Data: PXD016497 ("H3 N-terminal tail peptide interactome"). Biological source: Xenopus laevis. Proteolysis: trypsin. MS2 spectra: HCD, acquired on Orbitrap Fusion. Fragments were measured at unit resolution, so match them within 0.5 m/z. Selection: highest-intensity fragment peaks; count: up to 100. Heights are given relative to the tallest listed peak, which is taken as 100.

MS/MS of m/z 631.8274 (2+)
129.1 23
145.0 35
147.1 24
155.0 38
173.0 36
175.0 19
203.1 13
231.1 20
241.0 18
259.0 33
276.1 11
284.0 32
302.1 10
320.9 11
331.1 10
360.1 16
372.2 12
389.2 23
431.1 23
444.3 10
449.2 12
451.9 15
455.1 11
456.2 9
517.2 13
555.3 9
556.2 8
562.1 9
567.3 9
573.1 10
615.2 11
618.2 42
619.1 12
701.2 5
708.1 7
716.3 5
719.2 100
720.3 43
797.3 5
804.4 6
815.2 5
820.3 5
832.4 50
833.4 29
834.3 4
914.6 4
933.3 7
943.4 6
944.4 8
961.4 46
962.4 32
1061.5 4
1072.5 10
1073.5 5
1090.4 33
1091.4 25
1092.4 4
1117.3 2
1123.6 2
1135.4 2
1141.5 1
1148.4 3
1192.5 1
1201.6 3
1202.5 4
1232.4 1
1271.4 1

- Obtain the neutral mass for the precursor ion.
  1261.640 Da, the result of (m/z minus 1.00728) times 2.

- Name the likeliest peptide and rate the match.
  #1 ATEEITTQLEK (prob. 0.99)

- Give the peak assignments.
  129.1 -> y1-H2O+, 145.0 -> a2+, 147.1 -> y1+, 155.0 -> b2-H2O+, 173.0 -> b2+, 259.0 -> y2-NH3+, 276.1 -> y2+, 284.0 -> b3-H2O+, 302.1 -> b3+, 360.1 -> y6++, 372.2 -> y3-NH3+, 389.2 -> y3+, 431.1 -> b4+, 517.2 -> y4+, 618.2 -> y5+, 619.1 -> y5+ 13C, 701.2 -> y6-H2O+, 719.2 -> y6+, 720.3 -> y6+ 13C, 815.2 -> y7-NH3+, 832.4 -> y7+, 833.4 -> y7+ 13C, 943.4 -> y8-H2O+, 944.4 -> y8-NH3+, 961.4 -> y8+, 962.4 -> y8+ 13C, 1072.5 -> y9-H2O+, 1090.4 -> y9+, 1091.4 -> y9+ 13C

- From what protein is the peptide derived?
  Methionine aminopeptidase (LOC443662, Q6GNF9), residues 66 to 76.